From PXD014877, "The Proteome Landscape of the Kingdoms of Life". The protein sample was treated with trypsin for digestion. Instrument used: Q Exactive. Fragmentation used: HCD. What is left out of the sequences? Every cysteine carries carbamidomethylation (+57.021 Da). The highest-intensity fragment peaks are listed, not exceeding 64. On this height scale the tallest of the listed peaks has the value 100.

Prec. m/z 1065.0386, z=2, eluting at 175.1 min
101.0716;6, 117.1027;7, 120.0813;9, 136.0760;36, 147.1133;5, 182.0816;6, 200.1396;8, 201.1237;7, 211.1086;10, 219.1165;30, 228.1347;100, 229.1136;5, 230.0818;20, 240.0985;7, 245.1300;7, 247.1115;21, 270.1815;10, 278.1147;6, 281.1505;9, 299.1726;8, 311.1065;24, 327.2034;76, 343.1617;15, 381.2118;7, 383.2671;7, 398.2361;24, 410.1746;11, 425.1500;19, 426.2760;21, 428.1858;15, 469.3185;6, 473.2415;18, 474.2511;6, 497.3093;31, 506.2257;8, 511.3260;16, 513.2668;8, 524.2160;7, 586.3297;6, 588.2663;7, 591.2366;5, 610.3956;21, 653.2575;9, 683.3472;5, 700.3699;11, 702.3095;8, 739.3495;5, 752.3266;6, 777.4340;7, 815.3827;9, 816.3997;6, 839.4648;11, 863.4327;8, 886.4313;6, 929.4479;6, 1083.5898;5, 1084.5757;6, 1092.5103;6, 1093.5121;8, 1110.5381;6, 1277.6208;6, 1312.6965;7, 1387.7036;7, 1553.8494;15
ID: VQVVAINDPFIDLNYM(ox)VY 0.99
Modifications: oxidation on M16
Elemental formula: C99H149N21O29S
Calculated mass: 2128.0551 Da
Precursor error: +3.6 ppm
Explained intensity: 67%
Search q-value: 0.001
Protein's organism: Gallus gallus
Termini: one end was not made by the enzyme
Order not fixed by the main ion series: V1-Q2, N7-D8, P9-F10, I11-Y15
Assignments: imm Q (101.07), imm F (120.08), imm Y (136.08), y1 (182.08), a2 (200.14), b2-NH3 (211.11), int. M(ox)V-CO (219.12), b2 (228.13), int. PF (245.13), int. M(ox)V (247.11), int. VVA (270.18), int. NY (278.11), y2 (281.15), int. AIN (299.17), int. YM(ox) (311.11), b3 (327.20), int. IND (343.16), int. VVAI (383.27), y3-H2O (410.17), int. NYM(ox) (425.15), b4 (426.28), y3 (428.19), int. DPFI (473.24), b5 (497.31), int. DLNY (506.23), int. NYM(ox)V (524.22), b6 (610.40), int. PFIDLN (700.37), b8 (839.46), b10 (1083.59)